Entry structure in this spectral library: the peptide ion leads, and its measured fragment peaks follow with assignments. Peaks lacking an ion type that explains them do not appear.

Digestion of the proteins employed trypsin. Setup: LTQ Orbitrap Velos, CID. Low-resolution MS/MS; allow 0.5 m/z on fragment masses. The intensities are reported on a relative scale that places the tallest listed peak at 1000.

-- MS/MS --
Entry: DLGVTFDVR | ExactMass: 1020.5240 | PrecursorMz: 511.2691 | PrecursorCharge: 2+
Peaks
637.4=1000 <y5>
793.5=473 <y7>
385.2=290 <b4>
502.3=255 <parent-18^2>
286.1=179 <b3>
357.2=172 <a4>
536.3=170 <y4>
201.1=126 <a2>
229.1=97 <b2>
486.3=90 <b5>
736.4=74 <y6>
274.2=58 <y2>
748.3=47 <b7>
389.3=38 <y3>
468.3=31 <b5-18>
388.3=29 <y7-18^2>
633.4=22 <b6>
638.4=19 <y5 M+1>
794.5=18 <y7 M+1>
Probability: 99%

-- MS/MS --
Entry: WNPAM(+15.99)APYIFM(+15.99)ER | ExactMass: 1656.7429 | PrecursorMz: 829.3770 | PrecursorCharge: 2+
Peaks
679.5=1000 <y11^2>
971.4=189 <y7>
1042.4=82 <y8>
1357.6=77 <y11>
972.4=77 <y7 M+1>
687.1=59 <b6>
1358.6=49 <y11 M+1>
670.2=35 <b6-17>
736.5=26 <y12^2>
688.2=21 <b6 M+1>
Probability: 99%

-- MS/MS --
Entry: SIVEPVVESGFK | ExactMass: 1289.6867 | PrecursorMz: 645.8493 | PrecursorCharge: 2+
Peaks
862.4=1000 <y8>
1090.5=372 <y10>
991.5=294 <y9>
431.7=259 <y8^2>
545.7=203 <y10^2>
429.2=146 <b4>
863.4=89 <y8 M+1>
300.1=75 <b3>
201.0=68 <b2>
567.2=58 <y5>
1091.5=56 <y10 M+1>
666.3=41 <y6>
992.5=37 <y9 M+1>
401.2=32 <a4>
411.2=30 <b4-18>
438.2=30 <y4>
765.5=28 <y7>
724.4=22 <b7>
1144.6=20 <b11>
853.4=17 <b8>
Probability: 99%